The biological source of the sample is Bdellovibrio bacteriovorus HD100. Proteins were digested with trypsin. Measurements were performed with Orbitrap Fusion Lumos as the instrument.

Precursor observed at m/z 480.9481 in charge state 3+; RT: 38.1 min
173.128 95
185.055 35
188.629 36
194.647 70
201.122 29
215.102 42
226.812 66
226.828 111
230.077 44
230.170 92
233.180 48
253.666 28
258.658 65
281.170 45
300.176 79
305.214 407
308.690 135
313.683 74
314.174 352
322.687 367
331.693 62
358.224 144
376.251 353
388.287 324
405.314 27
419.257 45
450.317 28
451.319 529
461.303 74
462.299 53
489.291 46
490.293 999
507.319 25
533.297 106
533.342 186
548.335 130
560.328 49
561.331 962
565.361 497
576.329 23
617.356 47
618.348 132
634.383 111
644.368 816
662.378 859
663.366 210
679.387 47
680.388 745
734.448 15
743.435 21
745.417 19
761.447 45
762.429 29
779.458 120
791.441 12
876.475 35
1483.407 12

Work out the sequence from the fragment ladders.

Charge 3+ and m/z 480.9481 put the neutral mass of the precursor at 1439.822 Da.

Beginning at water plus a proton (19.018), read the y ions from the C-terminus:
y1 451.319: +432.301 = K(+304.21)
y2 565.361: +114.042 = N
y3 680.388: +115.027 = D
y4 779.458: +99.070 = V
End of the y ladder to MH+: 661.37 = an unresolved gap

b series, read from the N-terminus, beginning at a proton (1.007):
b1 376.251: +375.244 = A with the terminal +304.21
b2 490.293: +114.042 = N
b3 561.331: +71.038 = A
b4 662.378: +101.047 = T
b5 761.447: +99.069 = V
b6 876.475: +115.028 = D
Remaining mass between the last b ion and MH+ - H2O: 546.34 = maybe K(+304.21) + N; order not shown

The peptide assignment is [TMTpro]-ANATVDNK[TMTpro], for which the calculated mass is 1439.823 Da.

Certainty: 99%
Fragment assignments: {"b2": 490.293, "b3": 561.331, "b4": 662.378, "b4-H2O": 644.368, "y3": 680.388, "y1": 451.319, "y2": 565.361, "intact tag": 305.214, "b1": 376.251, "y3-NH3": 663.366, "y2-NH3": 548.335, "y4": 779.458, "a4": 634.383, "y7²⁺": 533.297, "internal-TV-CO": 173.128, "y3-H2O²⁺": 331.693, "a2": 462.299, "b5": 761.447, "internal-DN": 230.077, "internal-VD": 215.102, "b6": 876.475, "internal-TV": 201.122, "y4-NH3": 762.429, "b5-H2O": 743.435}